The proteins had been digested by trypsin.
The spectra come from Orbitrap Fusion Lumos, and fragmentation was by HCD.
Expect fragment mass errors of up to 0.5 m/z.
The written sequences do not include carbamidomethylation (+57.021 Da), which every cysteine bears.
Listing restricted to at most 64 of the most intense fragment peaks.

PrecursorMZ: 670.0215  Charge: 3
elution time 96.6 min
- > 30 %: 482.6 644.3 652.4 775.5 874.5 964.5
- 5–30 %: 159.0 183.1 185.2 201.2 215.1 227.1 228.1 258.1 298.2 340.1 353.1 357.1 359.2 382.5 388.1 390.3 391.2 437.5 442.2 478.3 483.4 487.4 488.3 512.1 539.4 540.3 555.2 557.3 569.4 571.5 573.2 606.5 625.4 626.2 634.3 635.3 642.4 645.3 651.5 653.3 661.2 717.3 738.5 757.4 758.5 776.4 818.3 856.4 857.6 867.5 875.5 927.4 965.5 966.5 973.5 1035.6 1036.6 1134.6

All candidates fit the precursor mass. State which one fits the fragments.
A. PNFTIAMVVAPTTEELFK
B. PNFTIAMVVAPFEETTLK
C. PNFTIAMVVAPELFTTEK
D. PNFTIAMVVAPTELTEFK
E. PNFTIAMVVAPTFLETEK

Select C (PNFTIAMVVAPELFTTEK). Matches among the b and y ions: 11 for A, 11 for B, 14 for C, 11 for D and 11 for E.

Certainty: very high
Peak identities: 359.2 -> b(3) | 442.2 -> b(4)-H2O | 478.3 -> y(4) | 482.6 -> y(8)(2+) | 487.4 -> b(9)(2+) | 571.5 -> b(11)(2+) | 625.4 -> y(5) | 644.3 -> b(6) | 645.3 -> b(6)+i | 738.5 -> y(6) | 757.4 -> b(7)-H2O | 775.5 -> b(7) | 776.4 -> b(7)+i | 867.5 -> y(7) | 874.5 -> b(8) | 875.5 -> b(8)+i | 964.5 -> y(8) | 965.5 -> y(8)+i | 973.5 -> b(9) | 1035.6 -> y(9) | 1036.6 -> y(9)+i | 1134.6 -> y(10)